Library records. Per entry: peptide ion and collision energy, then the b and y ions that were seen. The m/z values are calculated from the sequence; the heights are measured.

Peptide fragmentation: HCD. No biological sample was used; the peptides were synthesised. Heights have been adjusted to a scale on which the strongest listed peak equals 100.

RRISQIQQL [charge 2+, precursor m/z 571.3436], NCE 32
{132.10, 9%} y1
{260.16, 26%} y2
{313.21, 8%} b2
{321.20, 16%} b5^2
{377.74, 17%} b6^2
{388.22, 9%} y3
{426.29, 4%} b3
{441.77, 100%} b7^2
{505.80, 86%} b8^2
{641.38, 8%} b5
{754.47, 15%} b6
{882.53, 20%} b7
{985.58, 6%} y8

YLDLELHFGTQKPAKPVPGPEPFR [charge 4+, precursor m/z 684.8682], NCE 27
{175.12, 11%} y1
{277.15, 40%} b2
{323.17, 21%} y5^2
{392.18, 33%} b3
{400.21, 83%} y7^2
{419.24, 21%} y3
{498.27, 5%} y9^2
{505.27, 4%} b4
{516.26, 3%} b8^2
{562.32, 9%} y10^2
{569.32, 3%} y16^3
{618.34, 5%} y17^3
{634.31, 8%} b5
{645.34, 17%} y5
{646.36, 36%} y12^2
{646.69, 4%} b17^3
{664.03, 30%} y18^3
{701.72, 13%} y19^3
{710.41, 7%} y13^2
{723.37, 4%} b12^2
{744.74, 24%} y20^3
{747.39, 5%} b6
{773.41, 3%} b21^3
{774.44, 10%} y14^2
{782.43, 22%} y21^3
{799.41, 77%} y7
{807.42, 5%} b14^2
{820.77, 100%} y22^3
{853.47, 20%} y16^2
{858.47, 33%} y23^3
{871.47, 6%} b15^2
{884.45, 5%} b7
{898.48, 6%} y8
{927.01, 20%} y17^2
{969.53, 11%} b17^2
{995.53, 49%} y9
{995.54, 49%} y18^2
{1291.72, 6%} y12

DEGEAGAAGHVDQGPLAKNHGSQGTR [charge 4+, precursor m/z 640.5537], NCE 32
{175.12, 11%} y1
{245.08, 47%} b2
{302.10, 22%} b3
{431.14, 10%} b4
{528.27, 9%} y10^2
{601.31, 14%} y17^3
{605.30, 18%} y6
{620.31, 8%} y18^3
{633.34, 8%} y12^2
{643.99, 18%} y19^3
{661.85, 6%} y13^2
{667.67, 10%} y20^3
{686.68, 68%} y21^3
{710.36, 80%} y22^3
{725.88, 12%} y14^2
{742.36, 17%} y7
{772.38, 100%} y24^3
{783.39, 20%} y15^2
{832.93, 18%} y16^2
{856.40, 13%} y8
{929.97, 17%} y18^2
{965.49, 8%} y19^2

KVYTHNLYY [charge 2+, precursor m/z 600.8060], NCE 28
{182.08, 28%} y1
{228.17, 6%} b2
{315.17, 4%} b5^2
{345.14, 65%} y2
{372.20, 64%} b6^2
{391.23, 4%} b3
{428.74, 100%} b7^2
{458.23, 2%} y3
{492.28, 3%} b4
{510.27, 91%} b8^2
{572.27, 2%} y4
{709.33, 11%} y5
{743.38, 19%} b6
{810.38, 7%} y6
{856.47, 68%} b7
{973.44, 22%} y7
{1019.53, 18%} b8
{1072.51, 12%} y8

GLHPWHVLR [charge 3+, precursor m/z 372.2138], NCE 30
{171.11, 5%} b2
{175.12, 38%} y1
{194.14, 1%} y3^2
{262.67, 30%} y4^2
{288.20, 38%} y2
{308.17, 18%} b3
{355.71, 18%} y5^2
{364.68, 2%} b6^2
{387.27, 70%} y3
{404.23, 46%} y6^2
{405.22, 1%} b4
{472.76, 4%} y7^2
{524.33, 100%} y4
{591.30, 2%} b5
{710.41, 53%} y5
{728.36, 2%} b6
{807.46, 31%} y6

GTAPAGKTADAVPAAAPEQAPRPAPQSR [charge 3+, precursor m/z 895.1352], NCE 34
{159.08, 2%} b2
{175.12, 5%} y1
{230.11, 1%} b3
{262.15, 1%} y2
{327.17, 4%} b4
{398.20, 3%} b5
{454.76, 2%} y8^2
{455.22, 2%} b6
{471.24, 1%} b11^2
{487.26, 3%} y4
{490.28, 2%} y9^2
{554.30, 11%} y10^2
{569.30, 1%} b13^2
{583.32, 2%} b7
{618.83, 1%} y11^2
{655.35, 6%} y6
{667.35, 10%} y12^2
{684.37, 5%} b8
{702.87, 5%} y13^2
{724.38, 1%} b17^2
{738.39, 4%} y14^2
{755.40, 2%} b9
{773.91, 3%} y15^2
{822.43, 100%} y16^2
{870.43, 3%} b10
{871.97, 14%} y17^2
{907.49, 33%} y18^2
{908.51, 13%} y8
{941.47, 1%} b11
{965.00, 14%} y19^2
{979.54, 1%} y9
{1000.52, 17%} y20^2
{1040.54, 4%} b12
{1051.04, 31%} y21^2
{1107.60, 1%} y10
{1115.09, 3%} y22^2
{1143.60, 6%} y23^2
{1179.12, 4%} y24^2
{1227.65, 5%} y25^2
{1263.16, 1%} y26^2
{1333.70, 1%} y12
{1404.73, 1%} y13
{1643.86, 1%} y16

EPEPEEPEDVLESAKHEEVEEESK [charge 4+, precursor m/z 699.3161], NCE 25
{147.11, 2%} y1
{227.10, 14%} b2
{234.14, 8%} y2
{356.15, 15%} b3
{492.23, 1%} y4
{510.90, 1%} y13^3
{548.60, 7%} y14^3
{558.25, 2%} y9^2
{581.62, 3%} y15^3
{606.28, 15%} b16^3
{619.96, 4%} y16^3
{621.27, 3%} y5
{622.29, 3%} y10^2
{657.81, 2%} y11^2
{695.33, 100%} y18^3
{701.33, 10%} y12^2
{711.28, 4%} b6
{720.34, 2%} y6
{738.34, 9%} y19^3
{765.85, 19%} y13^2
{781.36, 5%} y20^3
{813.71, 64%} y21^3
{822.39, 18%} y14^2
{849.38, 2%} y7
{856.72, 3%} y22^3
{871.93, 5%} y15^2
{929.44, 5%} y16^2
{1042.49, 9%} y18^2
{1052.41, 4%} b9
{1115.49, 2%} y9
{1151.47, 3%} b10

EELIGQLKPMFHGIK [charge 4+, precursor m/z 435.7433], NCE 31
{147.11, 15%} y1
{159.11, 1%} y3^2
{201.12, 4%} y5^3
{227.64, 7%} y4^2
{259.09, 9%} b2
{260.20, 5%} y2
{301.18, 2%} y5^2
{317.22, 19%} y3
{319.85, 1%} y8^3
{366.70, 1%} y6^2
{372.18, 1%} b3
{400.23, 2%} y10^3
{415.22, 34%} y7^2
{419.24, 58%} y11^3
{454.28, 17%} y4
{456.93, 12%} y12^3
{479.27, 20%} y8^2
{504.79, 2%} b9^2
{535.81, 14%} y9^2
{599.84, 4%} y10^2
{601.35, 13%} y5
{628.35, 100%} y11^2
{684.89, 17%} y12^2
{732.39, 7%} y6
{783.42, 1%} b7
{829.44, 80%} y7
{957.53, 8%} y8
{1070.62, 4%} y9

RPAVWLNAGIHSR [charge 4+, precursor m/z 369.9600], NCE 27
{175.12, 17%} y1
{200.11, 14%} y3^2
{254.16, 10%} b2
{262.15, 23%} y2
{285.16, 16%} y5^2
{305.68, 8%} b5^2
{320.68, 23%} y6^2
{325.20, 100%} b3
{377.70, 36%} y7^2
{399.21, 52%} y3
{424.27, 100%} b4
{434.24, 33%} y8^2
{512.29, 14%} y4
{569.32, 47%} y5
{610.35, 46%} b5
{640.35, 43%} y6
{754.40, 47%} y7
{867.48, 11%} y8

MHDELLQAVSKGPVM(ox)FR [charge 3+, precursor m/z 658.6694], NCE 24
{175.12, 16%} y1
{269.11, 51%} b2
{384.13, 6%} b3
{425.73, 7%} y7^2
{434.21, 5%} b7^2
{469.25, 11%} y8^2
{469.72, 5%} b8^2
{518.78, 7%} y9^2
{519.26, 5%} b9^2
{554.30, 7%} y10^2
{562.77, 4%} b10^2
{618.33, 11%} y11^2
{626.82, 13%} b11^2
{655.33, 17%} b12^2
{665.34, 11%} y5
{674.87, 14%} y12^2
{722.37, 36%} y6
{731.42, 7%} y13^2
{739.34, 10%} b6
{795.94, 20%} y14^2
{853.45, 100%} y15^2
{867.40, 9%} b7
{921.98, 14%} y16^2
{937.49, 17%} y8
{938.44, 20%} b8
{1037.51, 10%} b9
{1124.54, 6%} b10

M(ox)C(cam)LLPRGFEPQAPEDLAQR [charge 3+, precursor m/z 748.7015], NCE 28
{175.12, 4%} y1
{303.18, 2%} y2
{308.07, 32%} b2
{374.21, 4%} y3
{414.71, 55%} y7^2
{421.16, 36%} b3
{450.23, 11%} y8^2
{487.30, 12%} y4
{496.25, 1%} b8^2
{534.24, 14%} b4
{560.77, 14%} b9^2
{562.79, 41%} y10^2
{602.33, 8%} y5
{609.29, 6%} b10^2
{627.31, 2%} y11^2
{631.29, 1%} b5
{673.32, 20%} b11^2
{708.84, 15%} b12^2
{731.37, 10%} y6
{807.41, 1%} y14^2
{828.42, 100%} y7
{855.93, 54%} y15^2
{899.46, 29%} y8
{912.47, 26%} y16^2
{969.02, 23%} y17^2
{991.49, 3%} b8
{1027.52, 4%} y9
{1049.03, 6%} y18^2
{1120.53, 33%} b9
{1124.57, 11%} y10
{1345.64, 2%} b11
{1416.68, 9%} b12

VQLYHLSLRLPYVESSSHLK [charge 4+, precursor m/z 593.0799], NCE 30
{147.11, 31%} y1
{228.13, 65%} b2
{260.20, 28%} y2
{329.68, 10%} y6^2
{341.22, 15%} b3
{571.32, 26%} y5
{571.32, 26%} b14^3
{612.37, 11%} b10^2
{622.68, 52%} y16^3
{658.35, 81%} y6
{658.35, 81%} b17^3
{660.89, 12%} b11^2
{677.03, 13%} y17^3
{714.73, 69%} y18^3
{742.42, 100%} b12^2
{757.41, 49%} y19^3
{787.39, 64%} y7
{791.96, 29%} b13^2
{808.44, 58%} y14^2
{856.48, 14%} b14^2
{864.99, 65%} y15^2
{933.52, 14%} y16^2

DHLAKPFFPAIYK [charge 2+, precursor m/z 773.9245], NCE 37
{147.11, 13%} y1
{253.09, 100%} b2
{310.18, 19%} y2
{366.18, 54%} b3
{423.26, 4%} y3
{437.21, 14%} b4
{494.30, 4%} y4
{565.31, 3%} b5
{591.34, 22%} y10^2
{591.35, 22%} y5
{738.42, 6%} y6
{809.43, 2%} b7
{885.49, 2%} y7
{956.50, 4%} b8
{982.54, 18%} y8
{1110.63, 3%} y9
{1124.59, 3%} b10
{1181.67, 4%} y10
{1237.67, 2%} b11